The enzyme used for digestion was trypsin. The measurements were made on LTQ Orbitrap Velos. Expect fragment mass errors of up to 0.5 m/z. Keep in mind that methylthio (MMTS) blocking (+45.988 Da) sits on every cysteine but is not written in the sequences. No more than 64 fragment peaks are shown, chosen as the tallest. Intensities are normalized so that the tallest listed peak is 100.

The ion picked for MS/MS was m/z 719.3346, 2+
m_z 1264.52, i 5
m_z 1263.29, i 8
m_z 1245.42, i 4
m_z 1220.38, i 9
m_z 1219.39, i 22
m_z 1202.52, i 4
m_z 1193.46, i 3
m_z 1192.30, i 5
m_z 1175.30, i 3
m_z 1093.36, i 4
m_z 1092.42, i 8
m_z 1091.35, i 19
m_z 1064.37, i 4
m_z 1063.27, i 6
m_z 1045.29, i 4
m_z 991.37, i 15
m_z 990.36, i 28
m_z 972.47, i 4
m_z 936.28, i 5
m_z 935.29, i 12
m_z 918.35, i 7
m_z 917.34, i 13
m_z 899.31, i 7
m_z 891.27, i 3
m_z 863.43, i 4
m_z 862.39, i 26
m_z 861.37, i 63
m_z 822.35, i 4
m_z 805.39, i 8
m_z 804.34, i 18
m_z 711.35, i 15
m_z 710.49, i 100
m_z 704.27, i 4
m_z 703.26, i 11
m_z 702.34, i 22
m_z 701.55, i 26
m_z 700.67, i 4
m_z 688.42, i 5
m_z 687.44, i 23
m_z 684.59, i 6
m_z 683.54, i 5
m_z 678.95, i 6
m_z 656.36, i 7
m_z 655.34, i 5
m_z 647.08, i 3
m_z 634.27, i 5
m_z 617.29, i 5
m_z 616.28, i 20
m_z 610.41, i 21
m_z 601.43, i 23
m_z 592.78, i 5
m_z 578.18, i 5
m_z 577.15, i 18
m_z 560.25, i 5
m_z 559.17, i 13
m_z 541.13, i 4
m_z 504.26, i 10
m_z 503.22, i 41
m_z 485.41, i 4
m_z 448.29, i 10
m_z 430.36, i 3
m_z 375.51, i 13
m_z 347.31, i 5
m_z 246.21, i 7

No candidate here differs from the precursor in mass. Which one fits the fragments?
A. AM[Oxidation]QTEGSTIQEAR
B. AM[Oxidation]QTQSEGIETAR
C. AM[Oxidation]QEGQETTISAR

A, peptide AM[Oxidation]QTEGSTIQEAR. Matches (b and y ions) = 20 for A, 11 for B and 9 for C.

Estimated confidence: 99%
Peak labels: 246.21 = y2 | 503.22 = y4 | 616.28 = y5 | 804.34 = y7 | 861.37 = y8 | 990.36 = y9 | 1091.35 = y10 | 1219.39 = y11 | 610.41 = y11++ | 448.29 = b4 | 577.15 = b5 | 634.27 = b6 | 822.35 = b8 | 935.29 = b9 | 1063.27 = b10 | 1192.30 = b11 | 1263.29 = b12 | 972.47 = y9-H2O | 1202.52 = y11-NH3 | 601.43 = y11-H2O++ | 559.17 = b5-H2O | 917.34 = b9-H2O | 1045.29 = b10-H2O | 1175.30 = b11-NH3 | 1245.42 = b12-H2O | 710.49 = p-H2O++ | 504.26 = y4 iso1 | 578.18 = b5 iso1 | 805.39 = y7 iso1 | 862.39 = y8 iso1 | 936.28 = b9 iso1 | 991.37 = y9 iso1 | 1064.37 = b10 iso1 | 1092.42 = y10 iso1 | 1193.46 = b11 iso1 | 1220.38 = y11 iso1